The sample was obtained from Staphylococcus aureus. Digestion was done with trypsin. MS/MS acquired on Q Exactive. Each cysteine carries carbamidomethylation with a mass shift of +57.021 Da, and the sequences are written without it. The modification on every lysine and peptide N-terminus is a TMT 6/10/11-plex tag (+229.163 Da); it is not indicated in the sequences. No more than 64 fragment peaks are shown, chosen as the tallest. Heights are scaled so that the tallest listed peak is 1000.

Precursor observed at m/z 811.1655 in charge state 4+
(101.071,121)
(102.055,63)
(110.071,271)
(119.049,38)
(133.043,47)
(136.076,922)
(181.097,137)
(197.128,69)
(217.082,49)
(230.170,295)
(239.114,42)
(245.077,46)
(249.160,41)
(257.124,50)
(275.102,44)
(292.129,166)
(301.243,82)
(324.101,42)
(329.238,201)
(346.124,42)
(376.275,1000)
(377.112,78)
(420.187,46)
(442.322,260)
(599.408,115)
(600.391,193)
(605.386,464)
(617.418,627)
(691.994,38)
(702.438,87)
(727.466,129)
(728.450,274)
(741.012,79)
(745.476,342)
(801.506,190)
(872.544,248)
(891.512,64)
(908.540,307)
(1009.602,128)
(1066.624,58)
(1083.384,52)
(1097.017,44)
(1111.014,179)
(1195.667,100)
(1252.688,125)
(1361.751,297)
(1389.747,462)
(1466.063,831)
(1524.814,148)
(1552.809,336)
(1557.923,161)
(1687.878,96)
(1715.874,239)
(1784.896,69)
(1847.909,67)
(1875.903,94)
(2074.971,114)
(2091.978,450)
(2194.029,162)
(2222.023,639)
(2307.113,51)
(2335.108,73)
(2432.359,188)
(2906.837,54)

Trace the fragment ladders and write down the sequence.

With a charge of 4+, the precursor at m/z 811.1655 amounts to 3240.633 Da as a neutral molecule.

Here is the y series, read from the C-terminus and starting from water plus a proton (19.018):
y1 376.275: +357.257 = K(+229.16)
y3 617.418: +241.143 = a mass that would fit L/I + Q
y4 745.476: +128.058 = Q
y5 908.540: +163.064 = Y
How far from the last y ion to MH+? 2333.10 = residues not identified by this step

b series, read from the N-terminus, beginning at a proton (1.007):
b1 329.238: +328.231 = V with the terminal +229.16
b2 442.322: +113.084 = L/I
b3 605.386: +163.064 = Y
b4 702.438: +97.052 = P
b5 801.506: +99.068 = V
b6 872.544: +71.038 = A
b7 1009.602: +137.058 = H
b8 1066.624: +57.022 = G
b9 1195.667: +129.043 = E
b10 1252.688: +57.021 = G
b11 1389.747: +137.059 = H
b12 1552.809: +163.062 = Y
b13 1715.874: +163.065 = Y
b14 1875.903: +160.029 = C(+57.02)
b16 2091.978: +216.075 = a mass that would fit D + T, or E + S

Joining the ladders at b 2091.978 and y 908.540: 242.13 = a mass that would fit E + L/I

Sequence with mass gaps: VLYPVAHGEGHYYC[216.075 Da][242.13 Da]YQ[241.143 Da]K. Leu and Ile weigh the same, so both are written L.

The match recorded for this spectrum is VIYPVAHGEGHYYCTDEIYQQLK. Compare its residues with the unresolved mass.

The gap of 216.075 is TD, calculated 216.075.
The gap of 242.13 is EI, calculated 242.127.
The gap of 241.143 is QL, calculated 241.143.
Its calculated mass is 3240.632 Da, and the precursor gives 3240.633.

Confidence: firm, 99%
Annotated peaks: 376.275 = y1 +K | 617.418 = y3 +QL | 745.476 = y4 +Q | 908.540 = y5 +Y | 329.238 = b1 +V | 442.322 = b2 +I | 605.386 = b3 +Y | 702.438 = b4 +P | 801.506 = b5 +V | 872.544 = b6 +A | 1009.602 = b7 +H | 1066.624 = b8 +G | 1195.667 = b9 +E | 1252.688 = b10 +G | 1389.747 = b11 +H | 1552.809 = b12 +Y | 1715.874 = b13 +Y | 1875.903 = b14 +C | 2091.978 = b16 +TD | 1111.014 = b17++ +E | 741.012 = b17+++ | 599.408 = y3-H2O | 600.391 = y3-NH3 | 727.466 = y4-H2O | 728.450 = y4-NH3 | 891.512 = y5-NH3 | 301.243 = a1 | 1361.751 = a11 | 1524.814 = a12 | 1687.878 = a13 | 1847.909 = a14 | 197.128 = PV internal | 217.082 = TD internal | 245.077 = DE internal | 257.124 = QQ internal | 292.129 = YQ internal | 324.101 = YC internal | 346.124 = TDE internal | 377.112 = CTD internal | 420.187 = YQQ internal | 101.071 = imm. Q | 102.055 = imm. E | 110.071 = imm. H | 133.043 = imm. C(cam) | 136.076 = imm. Y | 230.170 = cleaved tag